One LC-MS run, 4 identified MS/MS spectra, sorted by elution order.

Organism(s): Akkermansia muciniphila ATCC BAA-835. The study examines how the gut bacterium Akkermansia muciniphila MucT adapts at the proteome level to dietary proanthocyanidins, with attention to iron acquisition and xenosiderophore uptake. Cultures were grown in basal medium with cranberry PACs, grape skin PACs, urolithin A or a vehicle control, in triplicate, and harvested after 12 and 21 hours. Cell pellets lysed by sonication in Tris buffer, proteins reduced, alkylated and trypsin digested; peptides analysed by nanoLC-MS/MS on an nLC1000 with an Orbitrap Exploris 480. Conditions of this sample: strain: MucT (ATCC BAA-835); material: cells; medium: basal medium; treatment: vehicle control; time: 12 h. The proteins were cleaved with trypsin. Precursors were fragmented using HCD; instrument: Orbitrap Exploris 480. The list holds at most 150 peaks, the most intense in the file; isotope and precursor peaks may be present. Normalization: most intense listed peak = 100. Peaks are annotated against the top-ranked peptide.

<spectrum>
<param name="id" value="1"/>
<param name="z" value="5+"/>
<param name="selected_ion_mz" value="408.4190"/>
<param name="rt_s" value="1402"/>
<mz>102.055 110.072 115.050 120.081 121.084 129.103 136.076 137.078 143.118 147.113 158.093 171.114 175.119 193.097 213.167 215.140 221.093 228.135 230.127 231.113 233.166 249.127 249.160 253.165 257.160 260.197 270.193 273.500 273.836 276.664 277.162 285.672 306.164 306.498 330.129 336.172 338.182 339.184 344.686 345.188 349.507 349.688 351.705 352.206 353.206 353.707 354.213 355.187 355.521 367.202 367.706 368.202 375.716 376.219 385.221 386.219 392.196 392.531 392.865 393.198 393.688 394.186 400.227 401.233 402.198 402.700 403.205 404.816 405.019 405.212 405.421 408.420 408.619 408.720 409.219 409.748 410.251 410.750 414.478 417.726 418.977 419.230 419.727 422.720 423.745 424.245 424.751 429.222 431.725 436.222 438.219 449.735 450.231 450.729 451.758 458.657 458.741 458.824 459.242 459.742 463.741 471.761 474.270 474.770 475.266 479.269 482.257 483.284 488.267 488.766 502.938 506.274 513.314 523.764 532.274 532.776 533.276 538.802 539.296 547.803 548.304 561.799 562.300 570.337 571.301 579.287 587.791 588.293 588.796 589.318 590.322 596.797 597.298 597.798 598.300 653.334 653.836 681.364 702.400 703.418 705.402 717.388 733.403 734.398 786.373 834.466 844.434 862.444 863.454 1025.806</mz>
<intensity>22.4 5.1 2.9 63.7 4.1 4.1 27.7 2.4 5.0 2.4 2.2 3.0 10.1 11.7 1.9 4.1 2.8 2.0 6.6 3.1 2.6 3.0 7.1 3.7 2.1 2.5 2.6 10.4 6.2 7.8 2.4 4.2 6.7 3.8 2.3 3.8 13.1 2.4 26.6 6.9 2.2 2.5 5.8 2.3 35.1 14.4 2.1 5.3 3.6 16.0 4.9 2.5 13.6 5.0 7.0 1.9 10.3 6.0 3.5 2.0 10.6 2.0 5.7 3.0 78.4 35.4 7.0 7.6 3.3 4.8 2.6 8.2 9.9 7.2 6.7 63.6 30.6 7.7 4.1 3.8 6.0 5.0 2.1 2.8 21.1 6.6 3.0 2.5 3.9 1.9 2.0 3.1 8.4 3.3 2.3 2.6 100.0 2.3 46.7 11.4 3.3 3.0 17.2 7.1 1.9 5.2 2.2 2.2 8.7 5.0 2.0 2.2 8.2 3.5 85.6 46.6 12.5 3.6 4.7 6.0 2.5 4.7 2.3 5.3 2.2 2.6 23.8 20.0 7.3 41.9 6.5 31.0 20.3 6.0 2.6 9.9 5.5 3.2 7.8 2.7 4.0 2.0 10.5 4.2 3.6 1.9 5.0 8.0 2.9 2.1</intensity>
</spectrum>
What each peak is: 458.741 (y7++), 532.274 (y8++), 402.198 (y6++), 120.081 (Imm-F), 459.242 (y7++ iso1), 532.776 (y8++ iso1), 402.700 (y6++ iso1), 596.797 (y9++), 136.076 (Imm-Y), 344.686 (y5++), 587.791 (y9-H2O++), 102.055 (Imm-E), 423.745 (b7++), 597.298 (y9++ iso1), 588.293 (y9-H2O++ iso1), 367.202 (b6++), 338.182 (y2), 533.276 (y8++ iso2), 193.097 (int GY-CO), 459.742 (y7++ iso2), 393.688 (y6-NH3++), 733.403 (b6), 175.119 (y1), 653.334 (y10++), 408.619 (precursor^5 iso1), 488.267 (b8++), 450.231 (y7-NH3++), 513.314 (b4), 408.420 (precursor^5), 276.664 (b5-H2O++), 404.816 (precursor-H2O^5), 588.796 (y9-H2O++ iso2), 403.205 (y6++ iso2), 385.221 (b3), 345.188 (y5++ iso1), 306.164 (y7+++), 230.127 (y5+++), 424.245 (b7++ iso1), 597.798 (y9++ iso2), 400.227 (int RDK), 653.836 (y10++ iso1), 570.337 (b5), 355.187 (y8+++), 479.269 (b8-H2O++), 110.072 (Imm-H), 488.766 (b8++ iso1), 367.706 (b6++ iso1), 561.799 (b9++), 285.672 (b5++), 121.084 (Imm-F iso1), 705.402 (a6), 336.172 (y5-NH3++), 306.498 (y7+++ iso1), 253.165 (b2-NH3), 786.373 (y6-NH3), 355.521 (y8+++ iso1), 523.764 (y8-NH3++), 450.729 (y7-NH3++ iso1), 405.019 (precursor-NH3^5), 449.735 (y7-H2O++), 424.751 (b7++ iso2), 401.233 (int RDK iso1), 221.093 (int GY), 598.300 (y9++ iso3), 270.193 (b2), 277.162 (b5-NH3++), 339.184 (y2 iso1), 137.078 (Imm-Y iso1), 562.300 (b9++ iso1), 158.093 (y1-NH3), 257.160 (b4++), 502.938 (b12+++), 394.186 (y6-NH3++ iso1)
Assignment: LRDKGYIEFLDRGHYR (99%)
Observed mass: 2037.059 Da

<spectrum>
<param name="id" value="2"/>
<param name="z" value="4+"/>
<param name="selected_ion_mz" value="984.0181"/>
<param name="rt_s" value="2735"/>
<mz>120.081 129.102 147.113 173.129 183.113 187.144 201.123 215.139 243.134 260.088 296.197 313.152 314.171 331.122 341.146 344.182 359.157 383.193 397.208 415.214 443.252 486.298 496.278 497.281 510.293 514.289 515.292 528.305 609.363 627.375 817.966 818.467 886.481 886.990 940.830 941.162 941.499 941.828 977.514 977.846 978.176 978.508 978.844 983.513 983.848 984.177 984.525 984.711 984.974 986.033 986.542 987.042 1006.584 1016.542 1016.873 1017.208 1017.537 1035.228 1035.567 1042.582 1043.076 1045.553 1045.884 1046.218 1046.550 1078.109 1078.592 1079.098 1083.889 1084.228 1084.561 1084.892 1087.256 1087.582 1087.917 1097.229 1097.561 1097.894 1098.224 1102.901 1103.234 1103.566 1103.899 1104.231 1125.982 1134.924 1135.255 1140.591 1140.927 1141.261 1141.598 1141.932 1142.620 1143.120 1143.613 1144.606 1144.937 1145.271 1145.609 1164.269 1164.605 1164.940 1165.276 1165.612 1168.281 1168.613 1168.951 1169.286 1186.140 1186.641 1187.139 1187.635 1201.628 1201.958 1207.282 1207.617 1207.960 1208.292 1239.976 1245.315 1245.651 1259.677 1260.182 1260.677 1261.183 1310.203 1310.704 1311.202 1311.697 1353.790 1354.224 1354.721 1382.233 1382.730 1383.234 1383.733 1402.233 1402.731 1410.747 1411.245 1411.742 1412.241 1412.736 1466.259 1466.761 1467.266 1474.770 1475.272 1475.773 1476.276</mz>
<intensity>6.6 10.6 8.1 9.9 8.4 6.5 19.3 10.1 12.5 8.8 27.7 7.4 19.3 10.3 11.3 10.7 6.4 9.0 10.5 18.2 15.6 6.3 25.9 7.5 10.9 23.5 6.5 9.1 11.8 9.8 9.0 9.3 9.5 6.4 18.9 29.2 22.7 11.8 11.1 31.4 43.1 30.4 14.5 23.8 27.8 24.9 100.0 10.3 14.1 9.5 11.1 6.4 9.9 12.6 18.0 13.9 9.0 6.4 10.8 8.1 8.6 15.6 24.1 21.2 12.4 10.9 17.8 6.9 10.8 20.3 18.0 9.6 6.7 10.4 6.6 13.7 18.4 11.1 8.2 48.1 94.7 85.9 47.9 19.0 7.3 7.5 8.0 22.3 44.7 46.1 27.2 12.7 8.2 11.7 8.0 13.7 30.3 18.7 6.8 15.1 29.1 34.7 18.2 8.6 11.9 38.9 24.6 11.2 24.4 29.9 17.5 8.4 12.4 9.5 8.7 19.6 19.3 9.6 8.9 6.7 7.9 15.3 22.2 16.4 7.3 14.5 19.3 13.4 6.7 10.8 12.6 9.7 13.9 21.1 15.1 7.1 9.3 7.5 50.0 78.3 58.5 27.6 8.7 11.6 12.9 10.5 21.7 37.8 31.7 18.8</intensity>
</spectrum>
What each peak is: 1103.234 (y30+++ iso1), 1103.566 (y30+++ iso2), 1411.245 (y25++ iso1), 1411.742 (y25++ iso2), 1410.747 (y25++), 1102.901 (y30+++), 1103.899 (y30+++ iso3), 1141.261 (y31+++ iso2), 1140.927 (y31+++ iso1), 1475.272 (y26++ iso1), 1164.940 (y32+++ iso2), 1475.773 (y26++ iso2), 1186.641 (y20++ iso1), 941.162 (y25+++ iso1), 1164.605 (y32+++ iso1), 296.197 (b3-H2O), 1412.241 (y25++ iso3), 1141.598 (y31+++ iso3), 496.278 (b5-H2O), 1186.140 (y20++), 1045.884 (y28+++ iso1), 514.289 (b5), 941.499 (y25+++ iso2), 1140.591 (y31+++), 1260.182 (y21++ iso1), 1474.770 (y26++), 1046.218 (y28+++ iso2), 1382.730 (y24++ iso1), 1084.228 (y29+++ iso1), 1207.617 (y33+++ iso1), 201.123 (b2), 1310.704 (y22++ iso1), 314.171 (int IEA), 1207.960 (y33+++ iso2), 940.830 (y25+++), 1476.276 (y26++ iso3), 1165.276 (y32+++ iso3), 1016.873 (y27+++ iso1), 1084.561 (y29+++ iso2), 1187.139 (y20++ iso2), 1260.677 (y21++ iso2), 1045.553 (y28+++), 443.252 (b4), 1259.677 (y21++), 1383.234 (y24++ iso2), 1164.269 (y32+++), 1310.203 (y22++), 1382.233 (y24++), 1017.208 (y27+++ iso2), 1311.202 (y22++ iso2), 1466.761 (y26-NH3++ iso1), 1016.542 (y27+++), 243.134 (int IE), 1046.550 (y28+++ iso3), 609.363 (b6-H2O), 941.828 (y25+++ iso3), 1143.120 (y19++ iso1), 1466.259 (y26-NH3++), 986.542 (y16++ iso1), 977.514 (y16-NH3++), 1078.109 (y18++), 1083.889 (y29+++), 344.182 (int TIE), 129.102 (y1-H2O), 1467.266 (y26-NH3++ iso2), 215.139 (int TI), 173.129 (a2), 1006.584 (y8), 627.375 (b6), 1208.292 (y33+++ iso3), 1084.892 (y29+++ iso3), 886.481 (y14++), 986.033 (y16++), 818.467 (y13++ iso1), 1402.233 (y25-NH3++), 1017.537 (y27+++ iso3), 817.966 (y13++), 260.088 (int GDS), 1207.282 (y33+++), 1043.076 (y17++ iso1), 1187.635 (y20++ iso3), 183.113 (b2-H2O), 1142.620 (y19++), 1042.582 (y17++), 147.113 (y1), 1143.613 (y19++ iso2), 1402.731 (y25-NH3++ iso1), 497.281 (b5-H2O iso1), 1261.183 (y21++ iso3), 1383.733 (y24++ iso3), 1311.697 (y22++ iso3), 120.081 (Imm-F), 187.144 (int TI-CO), 515.292 (b5 iso1), 886.990 (y14++ iso1), 987.042 (y16++ iso2), 359.157 (int GDSV)
Assignment: VTIEALGDSVQGGSTFSEALAQHPRIFDRLFVNMVK (99%)
Observed mass: 3932.043 Da

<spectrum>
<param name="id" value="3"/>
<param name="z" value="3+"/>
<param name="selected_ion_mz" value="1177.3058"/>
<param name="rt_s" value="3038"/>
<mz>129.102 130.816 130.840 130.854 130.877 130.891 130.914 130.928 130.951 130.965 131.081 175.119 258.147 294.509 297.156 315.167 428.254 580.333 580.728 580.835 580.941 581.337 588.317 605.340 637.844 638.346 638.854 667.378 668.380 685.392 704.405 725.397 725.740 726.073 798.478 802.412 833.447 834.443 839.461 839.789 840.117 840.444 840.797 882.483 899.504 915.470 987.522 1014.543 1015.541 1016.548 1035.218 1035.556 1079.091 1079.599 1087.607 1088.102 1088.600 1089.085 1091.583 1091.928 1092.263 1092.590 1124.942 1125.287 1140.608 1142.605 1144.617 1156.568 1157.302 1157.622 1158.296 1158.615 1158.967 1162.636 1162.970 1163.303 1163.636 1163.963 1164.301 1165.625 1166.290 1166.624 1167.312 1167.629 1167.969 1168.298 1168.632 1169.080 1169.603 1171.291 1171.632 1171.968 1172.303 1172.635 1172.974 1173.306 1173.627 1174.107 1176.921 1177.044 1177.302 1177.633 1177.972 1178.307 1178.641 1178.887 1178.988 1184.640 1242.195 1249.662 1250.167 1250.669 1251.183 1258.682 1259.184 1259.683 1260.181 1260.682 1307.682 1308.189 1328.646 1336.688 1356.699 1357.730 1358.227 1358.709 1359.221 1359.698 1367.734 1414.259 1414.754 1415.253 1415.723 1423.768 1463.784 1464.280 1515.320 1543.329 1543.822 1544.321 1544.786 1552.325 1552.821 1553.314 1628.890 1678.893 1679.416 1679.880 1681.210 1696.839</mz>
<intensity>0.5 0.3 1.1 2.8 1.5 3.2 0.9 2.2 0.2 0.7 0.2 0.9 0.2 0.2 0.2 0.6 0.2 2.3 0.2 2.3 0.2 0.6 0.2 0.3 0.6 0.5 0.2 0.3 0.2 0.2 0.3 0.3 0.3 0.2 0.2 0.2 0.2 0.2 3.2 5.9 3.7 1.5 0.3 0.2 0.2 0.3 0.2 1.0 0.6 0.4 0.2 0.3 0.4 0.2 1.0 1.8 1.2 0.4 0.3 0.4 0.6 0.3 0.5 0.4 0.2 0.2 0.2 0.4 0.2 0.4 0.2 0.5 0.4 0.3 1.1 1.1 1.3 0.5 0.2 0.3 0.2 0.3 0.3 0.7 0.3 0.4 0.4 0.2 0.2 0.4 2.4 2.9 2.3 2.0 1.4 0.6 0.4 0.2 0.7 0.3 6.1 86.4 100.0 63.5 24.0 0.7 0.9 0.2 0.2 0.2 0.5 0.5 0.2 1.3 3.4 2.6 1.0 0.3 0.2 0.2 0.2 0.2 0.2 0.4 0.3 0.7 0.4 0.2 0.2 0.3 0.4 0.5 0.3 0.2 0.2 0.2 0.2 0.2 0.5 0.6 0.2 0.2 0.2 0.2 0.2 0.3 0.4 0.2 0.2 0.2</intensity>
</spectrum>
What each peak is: 1177.302 (precursor+++), 1259.184 (y23++ iso1), 1171.968 (precursor-NH3+++ iso1), 1259.683 (y23++ iso2), 1171.632 (precursor-NH3+++), 580.333 (y10++), 1172.303 (precursor-NH3+++ iso2), 580.835 (y10++ iso1), 1172.635 (precursor-NH3+++ iso3), 1088.102 (y19++ iso1), 1258.682 (y23++), 1088.600 (y19++ iso2), 1087.607 (y19++), 1260.181 (y23++ iso3), 1014.543 (b11), 175.119 (y1), 1015.541 (b11 iso1), 637.844 (y11++), 315.167 (b4), 581.337 (y10++ iso2), 1544.321 (y29-NH3++ iso2), 1543.822 (y29-NH3++ iso1), 1250.669 (y23-NH3++ iso1), 638.346 (y11++ iso1), 1250.167 (y23-NH3++), 1415.253 (y26-H2O++ iso2), 1171.291 (precursor-H2O+++), 1414.754 (y26-H2O++ iso1), 1079.091 (y19-NH3++), 1016.548 (b11 iso2), 1357.730 (y25-H2O++), 1358.227 (y25-H2O++ iso1), 667.378 (b8-H2O), 1414.259 (y26-H2O++), 1091.583 (y31+++), 704.405 (y6), 605.340 (y5), 1552.821 (b31-H2O++ iso1), 833.447 (y7), 1079.599 (y19-NH3++ iso1), 1356.699 (b15), 1543.329 (y29-NH3++), 638.854 (y11++ iso2), 428.254 (b5), 258.147 (b3), 1552.325 (b31-H2O++), 1308.189 (y24-NH3++ iso1), 1553.314 (b31-H2O++ iso2), 899.504 (b10), 668.380 (b8-H2O iso1), 1184.640 (b13), 834.443 (y7 iso1), 798.478 (b9), 588.317 (y5-NH3), 297.156 (b4-H2O), 1307.682 (y24-NH3++), 685.392 (b8), 1249.662 (y23-H2O++), 131.081 (a2)
Assignment: SAVGIGSLLTDGIGDTLRVSLTEDAVREVPVAYR (90%)
Observed mass: 3528.896 Da

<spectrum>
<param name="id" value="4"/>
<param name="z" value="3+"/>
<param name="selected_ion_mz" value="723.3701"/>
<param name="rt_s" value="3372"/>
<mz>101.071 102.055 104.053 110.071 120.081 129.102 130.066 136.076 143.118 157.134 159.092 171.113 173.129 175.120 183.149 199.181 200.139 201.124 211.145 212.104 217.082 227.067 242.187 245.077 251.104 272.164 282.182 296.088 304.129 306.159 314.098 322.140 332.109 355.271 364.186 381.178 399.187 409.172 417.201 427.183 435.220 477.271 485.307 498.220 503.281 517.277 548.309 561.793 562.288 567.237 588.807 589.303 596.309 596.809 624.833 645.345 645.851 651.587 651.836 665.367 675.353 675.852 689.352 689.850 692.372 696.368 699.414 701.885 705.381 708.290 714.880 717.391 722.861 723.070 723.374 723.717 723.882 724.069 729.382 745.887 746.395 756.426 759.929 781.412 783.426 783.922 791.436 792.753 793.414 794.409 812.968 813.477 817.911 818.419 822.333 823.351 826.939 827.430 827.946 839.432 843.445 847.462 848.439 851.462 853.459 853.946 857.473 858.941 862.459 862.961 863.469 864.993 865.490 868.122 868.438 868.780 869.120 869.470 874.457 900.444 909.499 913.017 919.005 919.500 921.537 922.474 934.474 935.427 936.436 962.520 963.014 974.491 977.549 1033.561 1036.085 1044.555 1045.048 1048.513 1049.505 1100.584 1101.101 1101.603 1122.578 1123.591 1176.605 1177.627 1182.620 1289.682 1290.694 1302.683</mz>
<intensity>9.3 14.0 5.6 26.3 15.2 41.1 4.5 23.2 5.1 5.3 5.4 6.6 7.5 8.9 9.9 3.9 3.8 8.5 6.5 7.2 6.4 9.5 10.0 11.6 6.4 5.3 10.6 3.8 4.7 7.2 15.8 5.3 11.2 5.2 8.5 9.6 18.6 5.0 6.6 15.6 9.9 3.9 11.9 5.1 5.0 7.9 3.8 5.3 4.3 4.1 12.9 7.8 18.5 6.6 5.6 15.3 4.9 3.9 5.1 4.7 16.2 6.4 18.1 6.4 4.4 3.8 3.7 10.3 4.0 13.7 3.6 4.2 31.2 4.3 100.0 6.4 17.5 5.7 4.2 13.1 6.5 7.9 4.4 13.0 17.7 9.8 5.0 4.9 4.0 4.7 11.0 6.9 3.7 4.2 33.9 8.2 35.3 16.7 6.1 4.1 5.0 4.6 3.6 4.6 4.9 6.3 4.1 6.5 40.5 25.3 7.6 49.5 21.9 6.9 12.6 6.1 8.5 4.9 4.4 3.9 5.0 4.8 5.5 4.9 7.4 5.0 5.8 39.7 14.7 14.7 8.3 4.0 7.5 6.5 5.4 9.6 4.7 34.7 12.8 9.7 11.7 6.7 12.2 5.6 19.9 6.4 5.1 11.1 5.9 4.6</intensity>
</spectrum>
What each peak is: 723.374 (precursor+++), 862.459 (y15++), 935.427 (y8), 826.939 (y14++), 1048.513 (y9), 862.961 (y15++ iso1), 136.076 (Imm-Y), 1176.605 (y10), 783.426 (y13++), 314.098 (b3-H2O), 427.183 (b4-H2O), 645.345 (y11++), 936.436 (y8 iso1), 962.520 (y17++), 102.055 (a1), 588.807 (y10++), 245.077 (b2), 332.109 (b3), 1289.682 (y11), 701.885 (y12++), 242.187 (int LK), 783.922 (y13++ iso1), 227.067 (b2-H2O), 175.120 (y1), 364.186 (int SYI), 201.124 (int SL), 963.014 (y17++ iso1), 863.469 (y15++ iso2), 173.129 (int SL-CO), 306.159 (y2), 858.941 (b16-NH3++), 217.082 (a2), 251.104 (int SY), 853.946 (y15-NH3++), 1290.694 (y11 iso1), 104.053 (Imm-M), 919.005 (y16++), 322.140 (int ASY), 355.271 (int ILK), 498.220 (b5-H2O), 919.500 (y16++ iso1), 853.459 (y15-H2O++), 645.851 (y11++ iso1), 665.367 (b12-NH3++), 304.129 (int ASY-H2O), 818.419 (y14-NH3++), 974.491 (b9-H2O), 477.271 (int SYIL)
Assignment: EDSLASYILKILNGSEEMR (99%)
Observed mass: 2167.088 Da